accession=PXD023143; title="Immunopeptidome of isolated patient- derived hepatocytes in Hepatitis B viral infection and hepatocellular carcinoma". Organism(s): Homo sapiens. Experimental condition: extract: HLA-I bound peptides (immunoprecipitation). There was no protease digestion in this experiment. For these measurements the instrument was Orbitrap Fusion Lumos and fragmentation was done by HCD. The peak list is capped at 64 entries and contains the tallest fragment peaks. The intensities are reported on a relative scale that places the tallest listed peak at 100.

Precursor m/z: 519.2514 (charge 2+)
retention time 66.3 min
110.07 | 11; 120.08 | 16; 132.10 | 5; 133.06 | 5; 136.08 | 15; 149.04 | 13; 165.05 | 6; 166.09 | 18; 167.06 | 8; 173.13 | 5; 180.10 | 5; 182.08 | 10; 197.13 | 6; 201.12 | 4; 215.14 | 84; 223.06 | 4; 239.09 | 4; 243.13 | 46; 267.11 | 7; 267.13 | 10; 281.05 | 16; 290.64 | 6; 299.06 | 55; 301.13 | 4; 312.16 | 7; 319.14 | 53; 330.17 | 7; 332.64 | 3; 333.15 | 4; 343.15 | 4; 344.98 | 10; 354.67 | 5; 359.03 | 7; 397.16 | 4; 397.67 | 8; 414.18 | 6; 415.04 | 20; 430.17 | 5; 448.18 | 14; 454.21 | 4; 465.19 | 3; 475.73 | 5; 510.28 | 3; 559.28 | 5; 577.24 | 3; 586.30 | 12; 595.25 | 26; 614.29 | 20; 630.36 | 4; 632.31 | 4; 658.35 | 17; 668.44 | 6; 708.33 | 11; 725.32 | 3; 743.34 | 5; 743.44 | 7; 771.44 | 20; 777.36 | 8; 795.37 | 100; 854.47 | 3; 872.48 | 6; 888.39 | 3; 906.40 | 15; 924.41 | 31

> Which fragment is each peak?
y1 (182.08) | y2 (319.14) | y3 (448.18) | y4 (595.25) | y5 (708.33) | y6 (795.37) | y7 (924.41) | b2 (243.13) | b3 (330.17) | y2-H2O (301.13) | y3-H2O (430.17) | y4-H2O (577.24) | y6-H2O (777.36) | y7-H2O (906.40) | b3-H2O (312.16) | a2 (215.14) | internal SL-CO (173.13) | internal SL (201.12) | internal EH (267.11) | internal FEH (414.18) | immonium H (110.07) | immonium F (120.08) | immonium Y (136.08)

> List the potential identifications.
LESLFEHY (0.99)

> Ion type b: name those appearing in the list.
b2 and b3.

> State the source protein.
Xaa-Pro dipeptidase (PEPD, P12955), residues 222 to 229.

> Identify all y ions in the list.
y1, y2, y3, y4, y5, y6 and y7.